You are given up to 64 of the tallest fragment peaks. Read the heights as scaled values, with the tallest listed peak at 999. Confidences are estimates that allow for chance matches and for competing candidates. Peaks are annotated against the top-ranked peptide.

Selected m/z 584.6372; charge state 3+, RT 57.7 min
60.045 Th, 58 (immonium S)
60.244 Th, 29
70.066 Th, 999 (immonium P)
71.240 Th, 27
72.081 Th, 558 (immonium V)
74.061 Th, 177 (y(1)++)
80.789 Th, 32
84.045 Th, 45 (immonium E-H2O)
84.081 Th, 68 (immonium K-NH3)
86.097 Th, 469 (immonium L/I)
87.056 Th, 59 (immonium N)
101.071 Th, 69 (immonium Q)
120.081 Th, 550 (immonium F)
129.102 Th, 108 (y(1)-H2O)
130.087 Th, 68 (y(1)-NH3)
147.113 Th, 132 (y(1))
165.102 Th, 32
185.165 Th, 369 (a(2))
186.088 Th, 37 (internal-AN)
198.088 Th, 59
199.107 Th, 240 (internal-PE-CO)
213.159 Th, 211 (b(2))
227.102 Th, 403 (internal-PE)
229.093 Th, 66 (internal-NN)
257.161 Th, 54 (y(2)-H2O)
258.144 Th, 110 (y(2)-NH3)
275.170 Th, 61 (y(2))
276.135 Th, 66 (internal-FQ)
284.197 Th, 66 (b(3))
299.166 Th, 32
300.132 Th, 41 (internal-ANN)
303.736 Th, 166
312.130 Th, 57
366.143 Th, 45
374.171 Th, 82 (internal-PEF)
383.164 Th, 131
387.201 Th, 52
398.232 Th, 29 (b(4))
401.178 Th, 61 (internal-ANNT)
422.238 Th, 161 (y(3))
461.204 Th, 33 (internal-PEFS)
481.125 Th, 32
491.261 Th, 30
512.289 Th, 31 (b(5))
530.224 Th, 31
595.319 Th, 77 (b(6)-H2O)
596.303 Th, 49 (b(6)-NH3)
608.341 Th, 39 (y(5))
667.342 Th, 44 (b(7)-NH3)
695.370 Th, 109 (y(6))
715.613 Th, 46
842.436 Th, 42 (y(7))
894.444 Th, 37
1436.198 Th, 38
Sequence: VLANNTAPEFSSVFQK (confidence 0.99)
Modified residues: none
Calculated mass: 1750.8890 Da
Precursor mass error: +0.4 ppm
Share of listed intensity explained: 87%
Bonds covered: 10 of 15
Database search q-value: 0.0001
Protein match: Or a related oxidoreductase (FadH2) (R53137_KAKDMLNK_00078, A0ABN9YIA0)
Protein's organism: Fructobacillus tropaeoli
Measured neutral mass: 1750.890 Da

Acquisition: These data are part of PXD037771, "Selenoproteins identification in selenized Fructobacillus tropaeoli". Biological source: Fructobacillus tropaeoli. The sample: strain: CRL 2034; material: cell-free extract; medium: MRSf; time: 24 h growth; extract: size-exclusion chromatography selenium peak fraction, trypsin digest. The enzyme used for digestion was trypsin. Precursors were fragmented using HCD; instrument: Q Exactive HF.